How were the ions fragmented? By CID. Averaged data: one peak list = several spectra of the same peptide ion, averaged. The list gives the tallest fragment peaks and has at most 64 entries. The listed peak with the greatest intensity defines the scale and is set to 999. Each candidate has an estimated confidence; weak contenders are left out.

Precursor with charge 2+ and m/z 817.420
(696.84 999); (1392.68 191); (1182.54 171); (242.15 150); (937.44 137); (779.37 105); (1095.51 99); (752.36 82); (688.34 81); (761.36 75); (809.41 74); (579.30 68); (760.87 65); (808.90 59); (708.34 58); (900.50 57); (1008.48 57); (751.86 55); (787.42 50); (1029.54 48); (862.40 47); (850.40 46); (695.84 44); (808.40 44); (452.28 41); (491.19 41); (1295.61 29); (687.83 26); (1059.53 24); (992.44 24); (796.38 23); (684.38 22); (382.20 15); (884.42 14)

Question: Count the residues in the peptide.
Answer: It has 15 residues.

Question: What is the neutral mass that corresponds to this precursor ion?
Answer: That works out to 1632.825 Da: (m/z − 1.00728) × 2.

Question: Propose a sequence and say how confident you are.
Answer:
1. IQPISSASAAEWAFR, probability 0.99

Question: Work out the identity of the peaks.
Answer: b2 (242.15) | b4 (452.28) | y4 (579.30) | y13-H2O++ (687.83) | y13++ (696.84) | y5 (708.34) | y14-H2O++ (751.86) | y14-NH3++ (752.36) | y14++ (760.87) | y6-H2O (761.36) | y6 (779.37) | precursor-H2O++ (808.40) | precursor-NH3++ (808.90) | precursor-NH3++ isotope (809.41) | y7 (850.40) | y8 (937.44) | y9 (1008.48) | y10 (1095.51) | y11 (1182.54) | y12 (1295.61) | y13 (1392.68)

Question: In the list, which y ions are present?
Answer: y4, y5, y6, y7, y8, y9, y10, y11, y12, y13 and y14.

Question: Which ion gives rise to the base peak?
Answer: It is y13++ at m/z 696.84: the last 13 residues (PISSASAAEWAFR), charge 2+.